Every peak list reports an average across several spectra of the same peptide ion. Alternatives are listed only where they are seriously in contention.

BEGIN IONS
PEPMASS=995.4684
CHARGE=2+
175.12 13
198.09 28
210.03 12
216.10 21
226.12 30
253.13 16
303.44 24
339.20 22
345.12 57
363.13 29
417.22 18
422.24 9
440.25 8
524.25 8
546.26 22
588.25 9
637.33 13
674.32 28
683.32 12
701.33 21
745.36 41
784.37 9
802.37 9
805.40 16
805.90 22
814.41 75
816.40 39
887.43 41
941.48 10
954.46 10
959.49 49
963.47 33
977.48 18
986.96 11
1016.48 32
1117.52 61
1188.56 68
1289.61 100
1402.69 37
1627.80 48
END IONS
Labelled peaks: 175.12 [y1], 417.22 [y3], 546.26 [y4], 674.32 [y5], 745.36 [y6], 816.40 [y7], 887.43 [y8], 1016.48 [y9], 1117.52 [y10], 1188.56 [y11], 1289.61 [y12], 1402.69 [y13], 1627.80 [y15], 814.41 [y15^2], 216.10 [b3], 363.13 [b4], 588.25 [b6], 701.33 [b7], 802.37 [b8], 805.40 [y15-H2O^2], 805.90 [y15-NH3^2], 198.09 [b3-H2O], 345.12 [b4-H2O], 524.25 [b6-CH4SO], 637.33 [b7-CH4SO], 683.32 [b7-H2O], 784.37 [b8-H2O], 963.47 [precursor-CH4SO^2], 986.96 [precursor-NH3^2], 226.12 [int(PQ)], 339.20 [int(PQL)], 440.25 [int(PQLT)]
Proposed peptides:
1) GGTM(ox)PQLTATEAAAQENQR, near certain, 99%
Chemical formula: C79H132N26O32S | Monoisotopic mass: 1988.9222 Da | Explained intensity: 87% | Residues the ladder does not order: G1-T3, P5-Q6, N17-Q18

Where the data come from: organism=Escherichia coli. Fragmentation was done with HCD.